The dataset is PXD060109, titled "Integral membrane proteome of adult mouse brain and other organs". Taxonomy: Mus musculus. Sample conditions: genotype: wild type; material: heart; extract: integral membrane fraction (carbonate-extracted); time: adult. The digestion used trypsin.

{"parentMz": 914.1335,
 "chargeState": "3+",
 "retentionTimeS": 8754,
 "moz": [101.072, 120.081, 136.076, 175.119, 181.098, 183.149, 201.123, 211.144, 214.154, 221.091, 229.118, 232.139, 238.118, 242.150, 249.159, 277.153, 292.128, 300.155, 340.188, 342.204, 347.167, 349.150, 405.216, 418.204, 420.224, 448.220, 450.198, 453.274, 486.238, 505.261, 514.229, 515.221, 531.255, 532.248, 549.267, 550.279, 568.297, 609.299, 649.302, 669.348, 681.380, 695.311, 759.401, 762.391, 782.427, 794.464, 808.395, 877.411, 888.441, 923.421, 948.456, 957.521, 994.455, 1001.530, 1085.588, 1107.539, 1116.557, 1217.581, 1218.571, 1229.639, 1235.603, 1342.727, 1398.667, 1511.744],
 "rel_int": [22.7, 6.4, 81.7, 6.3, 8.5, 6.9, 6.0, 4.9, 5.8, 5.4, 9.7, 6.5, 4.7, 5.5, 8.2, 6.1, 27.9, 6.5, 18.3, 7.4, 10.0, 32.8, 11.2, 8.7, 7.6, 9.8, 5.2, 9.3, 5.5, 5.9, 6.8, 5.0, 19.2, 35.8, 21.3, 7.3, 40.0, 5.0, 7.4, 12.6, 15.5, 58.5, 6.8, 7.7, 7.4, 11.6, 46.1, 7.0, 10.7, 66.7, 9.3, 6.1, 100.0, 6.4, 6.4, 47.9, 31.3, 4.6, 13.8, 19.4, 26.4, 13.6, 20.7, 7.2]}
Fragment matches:
175.119,y1 +R
232.139,y2 +G
347.167,y3 +S[+27.9949]
418.204,y4 +A
532.248,y5 +N
695.311,y6 +Y
808.395,y7 +L
923.421,y8 +D
994.455,y9 +A
1107.539,y10 +L
1235.603,y11 +Q
1398.667,y12 +Y
1511.744,y13 +L
221.091,b2 +YG
349.150,b3 +Q
448.220,b4 +V
549.267,b5 +T
759.401,b7 +PL
888.441,b8 +E
1001.530,b9 +I
1116.557,b10 +D
1229.639,b11 +I
1342.727,b12 +L
515.221,y5-NH3
1217.581,y11-H2O
1218.571,y11-NH3
609.299,y11-H2O(2+)
531.255,b5-H2O
420.224,a4
183.149,int PL-CO
201.123,int VT
211.144,int PL
214.154,int QL-CO
229.118,int ID
242.150,int QL
249.159,int LY-CO
277.153,int LY
292.128,int YQ
300.155,int LAD
340.188,int PLE
342.204,int IDI
405.216,int LYQ
568.297,int PLEID
681.380,int PLEIDI
101.072,imm Q
136.076,imm Y
Best match: YGQVTPLEIDILYQLADLYNAS[+27.9949]GR, high
PTMs: formylation on S22
Elemental formula: C124H190N30O40
Monoisotopic mass: 2739.3756 Da
Precursor mass error: +1.1 ppm
Matched intensity: 87%
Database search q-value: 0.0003
Protein match: Electrogenic aspartate/glutamate antiporter SLC25A12, mitochondrial (Slc25a12, Q8BH59)
Protein positions: 260-283
Organism: Mus musculus
Precursor neutral mass: 2739.379 Da
Residues whose order the peaks leave open: Y1-G2, P6-L7